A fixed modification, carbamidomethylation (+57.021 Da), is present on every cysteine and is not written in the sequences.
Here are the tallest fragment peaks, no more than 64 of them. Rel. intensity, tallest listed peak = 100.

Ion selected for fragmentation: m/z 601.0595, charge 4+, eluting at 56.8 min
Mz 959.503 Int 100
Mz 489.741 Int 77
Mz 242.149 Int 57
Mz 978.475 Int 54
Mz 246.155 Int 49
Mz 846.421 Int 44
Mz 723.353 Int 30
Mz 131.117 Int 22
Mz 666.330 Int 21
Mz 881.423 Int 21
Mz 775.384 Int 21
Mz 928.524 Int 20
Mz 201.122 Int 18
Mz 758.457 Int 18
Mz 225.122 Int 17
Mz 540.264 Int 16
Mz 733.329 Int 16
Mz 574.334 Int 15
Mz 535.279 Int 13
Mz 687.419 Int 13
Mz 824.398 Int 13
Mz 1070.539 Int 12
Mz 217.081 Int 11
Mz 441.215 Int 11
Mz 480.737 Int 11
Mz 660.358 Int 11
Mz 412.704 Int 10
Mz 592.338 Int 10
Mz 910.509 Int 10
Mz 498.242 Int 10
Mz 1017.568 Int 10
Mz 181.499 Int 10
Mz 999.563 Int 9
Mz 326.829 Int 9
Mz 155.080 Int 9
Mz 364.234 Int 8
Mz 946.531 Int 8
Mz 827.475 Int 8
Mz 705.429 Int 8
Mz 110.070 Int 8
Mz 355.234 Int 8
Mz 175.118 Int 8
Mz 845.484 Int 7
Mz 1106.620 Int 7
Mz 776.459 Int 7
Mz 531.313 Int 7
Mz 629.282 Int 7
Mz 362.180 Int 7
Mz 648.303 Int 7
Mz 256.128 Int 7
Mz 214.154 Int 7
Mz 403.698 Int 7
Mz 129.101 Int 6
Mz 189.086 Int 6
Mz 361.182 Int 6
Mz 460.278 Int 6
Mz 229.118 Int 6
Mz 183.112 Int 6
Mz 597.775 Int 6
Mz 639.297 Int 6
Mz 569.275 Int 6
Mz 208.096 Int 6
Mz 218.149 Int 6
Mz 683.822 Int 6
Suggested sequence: EVLLHIASTAATDTPGTGPAHDAR
Confidence: secure, 99%
Other candidates: none
Mods: none
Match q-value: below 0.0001
Source protein: RNA helicase-1 (TGME49_210370, A0A125YV61)
Protein's organism: Toxoplasma gondii
Measured neutral mass: 2400.209 Da
Peak labels:
- Imm-H, 110.070
- int(PG), 155.080
- y1, 175.118
- int(ST), 189.086
- a2, 201.122
- int(TD), 217.081
- b2, 229.118
- y2, 246.155
- int(TPG), 256.128
- y10^3, 326.829
- y3, 361.182
- y7^2, 362.180
- int(LLH), 364.234
- y8-H2O^2, 403.698
- y8^2, 412.704
- y9^2, 441.215
- y10-H2O^2, 480.737
- y10^2, 489.741
- y4, 498.242
- y11^2, 540.264
- y5, 569.275
- b5-H2O, 574.334
- y12^2, 597.775
- y13-H2O^2, 639.297
- y13^2, 648.303
- y6, 666.330
- y14^2, 683.822
- b6-H2O, 687.419
- b6, 705.429
- y7, 723.353
- b7-H2O, 758.457
- b7, 776.459
- y8, 824.398
- b8-H2O, 845.484
- y9, 881.423
- b9-H2O, 946.531
- y10, 978.475
- b10-H2O, 1017.568
- b11, 1106.620

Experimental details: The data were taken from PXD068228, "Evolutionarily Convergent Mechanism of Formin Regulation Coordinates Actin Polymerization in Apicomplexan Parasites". The sample was sourced from Toxoplasma gondii ME49. Recorded for this sample: strain: ME49; extract: in-gel tryptic digest. The proteins had been digested by trypsin. Acquisition instrument: Orbitrap Eclipse.